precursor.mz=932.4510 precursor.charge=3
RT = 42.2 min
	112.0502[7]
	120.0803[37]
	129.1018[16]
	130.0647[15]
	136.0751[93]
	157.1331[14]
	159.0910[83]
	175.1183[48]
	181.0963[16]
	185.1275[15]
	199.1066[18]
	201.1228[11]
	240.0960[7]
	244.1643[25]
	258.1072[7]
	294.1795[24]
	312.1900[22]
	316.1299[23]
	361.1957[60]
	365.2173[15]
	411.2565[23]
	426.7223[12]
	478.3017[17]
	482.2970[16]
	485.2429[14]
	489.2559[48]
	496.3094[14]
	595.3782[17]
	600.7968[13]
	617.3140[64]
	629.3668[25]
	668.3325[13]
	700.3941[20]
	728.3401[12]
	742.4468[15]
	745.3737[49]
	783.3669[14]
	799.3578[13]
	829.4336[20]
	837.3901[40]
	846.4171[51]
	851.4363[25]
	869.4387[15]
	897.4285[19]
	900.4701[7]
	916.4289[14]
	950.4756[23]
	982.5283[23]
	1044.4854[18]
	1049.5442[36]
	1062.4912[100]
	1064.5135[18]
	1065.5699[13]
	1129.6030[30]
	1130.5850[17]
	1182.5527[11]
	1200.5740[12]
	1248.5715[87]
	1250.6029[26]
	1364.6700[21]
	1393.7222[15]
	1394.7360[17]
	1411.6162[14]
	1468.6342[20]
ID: IAPTIVFAAEADQGYWESTQQQWR
Estimated probability: 99%
Bond coverage: 13 of 23
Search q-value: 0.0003
From protein: Iron(III) ABC transporter, periplasmic iron-compound-binding protein (VC_A0227, Q9KMU2)
Protein positions: 148-171
Peak identities:
* 120.0803 = imm(F)
* 136.0751 = imm(Y)
* 157.1331 = a2
* 159.0910 = imm(W)
* 175.1183 = y1
* 181.0963 = int PT-H2O
* 185.1275 = b2
* 199.1066 = int PT
* 294.1795 = int PTI-H2O
* 312.1900 = int PTI
* 316.1299 = int WE
* 361.1957 = y2
* 365.2173 = b4-H2O
* 411.2565 = int PTIV
* 478.3017 = b5-H2O
* 489.2559 = y3
* 496.3094 = b5
* 595.3782 = b6
* 617.3140 = y4
* 629.3668 = int PTIVFA
* 728.3401 = y5-NH3
* 742.4468 = b7
* 745.3737 = y5
* 846.4171 = y6
* 916.4289 = y7-NH3
* 1044.4854 = y8-H2O
* 1062.4912 = y8
* 1248.5715 = y9
* 1411.6162 = y10

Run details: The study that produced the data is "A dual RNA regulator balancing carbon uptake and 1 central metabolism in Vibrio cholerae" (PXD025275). The sample was obtained from Vibrio cholerae O1 biovar El Tor str. N16961. Recorded for this sample: material: cell lysate immunoprecipitate; genotype: wild type with empty vector control; treatment: anti-FLAG pull-down; medium: LB; time: mid-log phase. The enzyme used for digestion was trypsin. Which instrument and fragmentation? Q Exactive Plus and HCD.